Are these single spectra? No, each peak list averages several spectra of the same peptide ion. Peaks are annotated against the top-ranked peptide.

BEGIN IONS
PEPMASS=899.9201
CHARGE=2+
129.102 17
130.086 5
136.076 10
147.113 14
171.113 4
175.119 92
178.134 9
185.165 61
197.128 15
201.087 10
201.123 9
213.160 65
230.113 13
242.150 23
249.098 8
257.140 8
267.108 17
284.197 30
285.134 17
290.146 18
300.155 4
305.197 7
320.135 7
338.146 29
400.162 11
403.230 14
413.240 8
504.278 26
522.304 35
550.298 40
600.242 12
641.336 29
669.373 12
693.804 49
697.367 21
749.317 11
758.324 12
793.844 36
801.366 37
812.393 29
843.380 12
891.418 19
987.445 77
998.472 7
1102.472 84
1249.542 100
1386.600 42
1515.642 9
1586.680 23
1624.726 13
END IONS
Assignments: 1249.54: y9 | 175.12: y1 | 1102.47: y8 | 987.45: y7 | 213.16: b2 | 185.17: a2 | 693.80: y10 2+ | 1386.60: y10 | 550.30: b5 | 801.37: y6 | 793.84: y12 2+ | 522.30: a5 | 284.20: b3 | 812.39: b7 | 338.15: internal AEH | 641.34: y5 | 504.28: y4 | 1586.68: y12 | 697.37: b6 | 290.15: y2 | 267.11: internal EH | 285.13: internal HF | 403.23: y3 | 1624.73: b13 | 758.32: y11 2+ | 669.37: a6 | 843.38: y13 2+ | 749.32: y11-H2O 2+ | 400.16: internal HFD | 201.09: internal AE | 1515.64: y11 | 413.24: b4 | 257.14: internal HF-CO | 249.10: internal EH-H2O | 998.47: b8 | 320.14: internal AEH-H2O | 171.11: internal VA | 300.16: internal VAE
Sequence: LVAEHFDWC(cam)HTIDR, very high
PTMs: carbamidomethylation on C9; Molecular formula: C80H115N23O23S; Theoretical neutral mass: 1797.8257 Da; Bond coverage: 13 of 13; Protein match: Pyridoxal phosphate homeostasis protein (yggS, P67080); Species: Escherichia coli; Residues the ladder does not order: none

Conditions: Species sampled: Escherichia coli. Fragmentation technique: HCD.